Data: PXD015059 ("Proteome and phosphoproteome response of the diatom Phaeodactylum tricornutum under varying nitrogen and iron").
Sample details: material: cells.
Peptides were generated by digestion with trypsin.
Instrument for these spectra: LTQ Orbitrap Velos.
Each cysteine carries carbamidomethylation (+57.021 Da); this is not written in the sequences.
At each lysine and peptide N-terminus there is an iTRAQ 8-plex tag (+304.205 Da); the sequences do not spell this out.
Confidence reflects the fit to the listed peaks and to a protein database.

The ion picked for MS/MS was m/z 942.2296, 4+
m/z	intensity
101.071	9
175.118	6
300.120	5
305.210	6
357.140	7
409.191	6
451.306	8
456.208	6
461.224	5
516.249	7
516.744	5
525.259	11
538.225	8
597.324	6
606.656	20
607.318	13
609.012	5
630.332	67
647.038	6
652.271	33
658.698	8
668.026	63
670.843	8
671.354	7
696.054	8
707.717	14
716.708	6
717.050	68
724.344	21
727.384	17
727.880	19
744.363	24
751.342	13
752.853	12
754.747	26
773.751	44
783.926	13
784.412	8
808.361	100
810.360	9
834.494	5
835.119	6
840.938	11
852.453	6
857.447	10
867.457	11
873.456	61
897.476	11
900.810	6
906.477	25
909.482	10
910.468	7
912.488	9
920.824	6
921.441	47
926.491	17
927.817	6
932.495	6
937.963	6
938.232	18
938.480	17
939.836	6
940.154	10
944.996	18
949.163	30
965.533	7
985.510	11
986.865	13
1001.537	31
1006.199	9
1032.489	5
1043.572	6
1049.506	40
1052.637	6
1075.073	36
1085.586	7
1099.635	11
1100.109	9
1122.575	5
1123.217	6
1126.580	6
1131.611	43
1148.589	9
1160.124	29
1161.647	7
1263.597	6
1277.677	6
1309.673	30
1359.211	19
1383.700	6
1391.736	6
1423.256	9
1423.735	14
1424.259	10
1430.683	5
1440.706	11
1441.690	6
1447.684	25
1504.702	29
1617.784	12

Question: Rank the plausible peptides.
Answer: TRVSSETGM(+15.99)ALLGGHALFLGPSDVQLGVNESM(+15.99)R
How sure: 0.98
Close rivals: -

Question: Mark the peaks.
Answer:
  175.118 y1 +R
  409.191 y3 +SM(+15.99)
  538.225 y4 +E
  652.271 y5 +N
  751.342 y6 +V
  808.361 y7 +G
  921.441 y8 +L
  461.224 y8²⁺
  1049.506 y9 +Q
  525.259 y9²⁺
  1263.597 y11 +DV
  1447.684 y13 +PS
  724.344 y13²⁺
  1504.702 y14 +G
  752.853 y14²⁺
  1617.784 y15 +L
  670.843 b10²⁺
  727.384 b11²⁺ +L
  783.926 b12²⁺ +L
  840.938 b14²⁺ +GG
  909.482 b15²⁺ +H
  606.656 b15³⁺
  944.996 b16²⁺ +A
  630.332 b16³⁺
  1001.537 b17²⁺ +L
  668.026 b17³⁺
  1075.073 b18²⁺ +F
  717.050 b18³⁺
  1131.611 b19²⁺ +L
  754.747 b19³⁺
  1160.124 b20²⁺ +G
  773.751 b20³⁺
  835.119 b22³⁺ +PS
  1309.673 b23²⁺ +D
  873.456 b23³⁺
  1359.211 b24²⁺ +V
  906.477 b24³⁺
  1423.256 b25²⁺ +Q
  949.163 b25³⁺
  986.865 b26³⁺ +L
  744.363 y7-CH4SO
  857.447 y8-CH4SO
  985.510 y9-CH4SO
  1032.489 y9-NH3
  516.249 y9-H2O²⁺
  516.744 y9-NH3²⁺
  1440.706 y14-CH4SO
  300.120 internal PSD
  357.140 internal GPSD
  101.071 immonium Q
  305.210 intact tag
  727.880 b11²⁺ M+1